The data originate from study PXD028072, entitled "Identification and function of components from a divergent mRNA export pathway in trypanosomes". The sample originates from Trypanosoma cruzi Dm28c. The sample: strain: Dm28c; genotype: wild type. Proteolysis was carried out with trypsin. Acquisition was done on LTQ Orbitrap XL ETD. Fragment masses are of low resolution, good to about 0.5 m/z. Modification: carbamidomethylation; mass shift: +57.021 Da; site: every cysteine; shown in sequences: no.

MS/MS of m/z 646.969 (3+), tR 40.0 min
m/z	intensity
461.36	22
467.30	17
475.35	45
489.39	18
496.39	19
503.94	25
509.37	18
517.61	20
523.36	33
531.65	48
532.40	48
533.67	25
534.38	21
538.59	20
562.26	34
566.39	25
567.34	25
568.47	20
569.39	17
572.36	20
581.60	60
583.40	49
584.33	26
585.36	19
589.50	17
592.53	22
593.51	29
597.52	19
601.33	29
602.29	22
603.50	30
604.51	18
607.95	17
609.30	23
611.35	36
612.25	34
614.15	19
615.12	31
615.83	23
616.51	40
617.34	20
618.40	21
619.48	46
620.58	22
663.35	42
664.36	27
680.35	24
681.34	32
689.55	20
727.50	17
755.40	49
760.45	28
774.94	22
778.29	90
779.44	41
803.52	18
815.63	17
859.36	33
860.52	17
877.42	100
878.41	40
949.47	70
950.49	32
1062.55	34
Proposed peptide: SVKGDEEGFIVDTNDGEK, probability 99%
Modified residues: none; Theoretical neutral mass: 1937.8854 Da; Explained intensity: 34%; Bonds covered: 5 of 17; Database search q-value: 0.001; Protein: Present in the outer mitochondrial membrane proteome 22 (TCDM_08534, V5BGP9); Precursor neutral mass: 1937.885 Da; Stretches of unproven order: S1-F9, N14-K18
Peak labels:
461.36	22	none
467.30	17	none
475.35	45	b(9)²⁺
489.39	18	none
496.39	19	none
503.94	25	none
509.37	18	none
517.61	20	none
523.36	33	none
531.65	48	b(10)²⁺
532.40	48	none
533.67	25	none
534.38	21	none
538.59	20	none
562.26	34	y(5)
566.39	25	none
567.34	25	none
568.47	20	none
569.39	17	none
572.36	20	none
581.60	60	b(11)²⁺
583.40	49	none
584.33	26	none
585.36	19	none
589.50	17	none
592.53	22	none
593.51	29	none
597.52	19	none
601.33	29	none
602.29	22	none
603.50	30	none
604.51	18	none
607.95	17	none
609.30	23	none
611.35	36	none
612.25	34	none
614.15	19	none
615.12	31	none
615.83	23	none
616.51	40	none
617.34	20	none
618.40	21	none
619.48	46	none
620.58	22	none
663.35	42	y(6)
664.36	27	none
680.35	24	none
681.34	32	none
689.55	20	b(13)²⁺
727.50	17	none
755.40	49	none
760.45	28	none
774.94	22	none
778.29	90	y(7)
779.44	41	y(7) M+1
803.52	18	none
815.63	17	none
859.36	33	none
860.52	17	none
877.42	100	y(8)
878.41	40	y(8) M+1
949.47	70	b(9)
950.49	32	b(9) M+1
1062.55	34	b(10)